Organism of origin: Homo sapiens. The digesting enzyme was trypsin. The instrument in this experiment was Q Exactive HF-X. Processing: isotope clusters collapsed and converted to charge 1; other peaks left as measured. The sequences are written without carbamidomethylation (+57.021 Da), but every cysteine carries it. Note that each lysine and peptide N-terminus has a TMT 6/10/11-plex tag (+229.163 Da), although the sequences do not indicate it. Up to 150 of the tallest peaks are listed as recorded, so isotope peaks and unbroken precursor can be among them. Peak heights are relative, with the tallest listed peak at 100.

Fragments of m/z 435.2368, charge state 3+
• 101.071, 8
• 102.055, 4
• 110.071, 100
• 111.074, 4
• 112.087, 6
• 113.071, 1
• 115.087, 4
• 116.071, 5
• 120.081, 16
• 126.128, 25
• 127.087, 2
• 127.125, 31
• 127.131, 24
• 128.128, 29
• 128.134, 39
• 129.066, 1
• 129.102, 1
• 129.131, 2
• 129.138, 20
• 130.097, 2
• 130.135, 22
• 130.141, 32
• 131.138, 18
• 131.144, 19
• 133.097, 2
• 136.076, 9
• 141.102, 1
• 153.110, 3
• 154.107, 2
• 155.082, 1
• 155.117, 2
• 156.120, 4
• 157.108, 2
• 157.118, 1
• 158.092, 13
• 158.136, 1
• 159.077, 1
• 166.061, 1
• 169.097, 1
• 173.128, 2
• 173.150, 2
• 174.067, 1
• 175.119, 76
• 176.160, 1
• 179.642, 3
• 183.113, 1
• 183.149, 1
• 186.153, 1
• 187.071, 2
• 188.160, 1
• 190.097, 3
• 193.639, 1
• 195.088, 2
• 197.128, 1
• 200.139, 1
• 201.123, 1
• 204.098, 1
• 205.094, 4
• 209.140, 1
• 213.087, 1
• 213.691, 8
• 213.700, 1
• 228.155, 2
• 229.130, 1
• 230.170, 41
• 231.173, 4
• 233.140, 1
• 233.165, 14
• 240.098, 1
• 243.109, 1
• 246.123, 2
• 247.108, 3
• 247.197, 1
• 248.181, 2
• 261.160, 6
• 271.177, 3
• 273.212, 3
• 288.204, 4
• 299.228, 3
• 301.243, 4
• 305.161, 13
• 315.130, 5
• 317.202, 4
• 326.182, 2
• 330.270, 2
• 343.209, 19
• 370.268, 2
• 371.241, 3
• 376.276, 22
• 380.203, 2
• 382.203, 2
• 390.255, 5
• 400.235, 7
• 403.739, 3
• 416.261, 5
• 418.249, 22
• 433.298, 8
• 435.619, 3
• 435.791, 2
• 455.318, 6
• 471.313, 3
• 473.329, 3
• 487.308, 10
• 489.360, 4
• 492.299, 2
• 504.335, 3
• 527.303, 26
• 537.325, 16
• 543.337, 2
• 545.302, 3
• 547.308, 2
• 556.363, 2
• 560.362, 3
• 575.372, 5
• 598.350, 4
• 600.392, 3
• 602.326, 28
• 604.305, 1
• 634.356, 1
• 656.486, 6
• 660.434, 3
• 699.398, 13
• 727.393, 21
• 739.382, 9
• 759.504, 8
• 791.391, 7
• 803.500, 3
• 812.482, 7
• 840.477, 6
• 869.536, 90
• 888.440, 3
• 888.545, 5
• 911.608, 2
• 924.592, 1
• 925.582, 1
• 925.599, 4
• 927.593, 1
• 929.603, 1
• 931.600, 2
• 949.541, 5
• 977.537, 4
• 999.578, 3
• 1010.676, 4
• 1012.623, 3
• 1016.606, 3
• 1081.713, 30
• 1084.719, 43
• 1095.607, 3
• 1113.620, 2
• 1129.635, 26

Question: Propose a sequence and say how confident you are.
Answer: STFHGEQLR 0.99

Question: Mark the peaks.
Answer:
mz,ion
101.071,imm(Q)
102.055,imm(E)
110.071,imm(H)
111.074,imm(H) M+1
112.087,imm(R-NH3)
120.081,imm(F)
126.128,reporter
127.125,reporter
127.131,reporter
128.128,reporter
128.134,reporter
129.131,reporter
129.138,reporter
130.135,reporter
130.141,reporter
131.138,reporter
131.144,reporter
157.108,y1-H2O
158.092,y1-NH3
175.119,y1
230.170,cleaved tag
231.173,cleaved tag M+1
271.177,y2-NH3
288.204,y2
315.130,int. GEQ
317.202,b1
380.203,b5^2
390.255,a2
400.235,b2-H2O
416.261,y3
418.249,b2
537.325,a3
545.302,y4
547.308,b3-H2O
602.326,y5
739.382,y6
888.440,b6

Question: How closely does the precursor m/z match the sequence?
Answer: Error +0.2 ppm vs. calculated m/z 435.2367.

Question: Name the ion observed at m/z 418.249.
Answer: m/z 418.249 is assigned as b2, that is, the first 2 residues (ST), charge 1+.

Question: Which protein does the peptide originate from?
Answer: Serine/threonine-protein kinase MARK1 (MARK1, Q9P0L2), residues 612 to 620.

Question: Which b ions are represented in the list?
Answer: b1, b2, b5 and b6.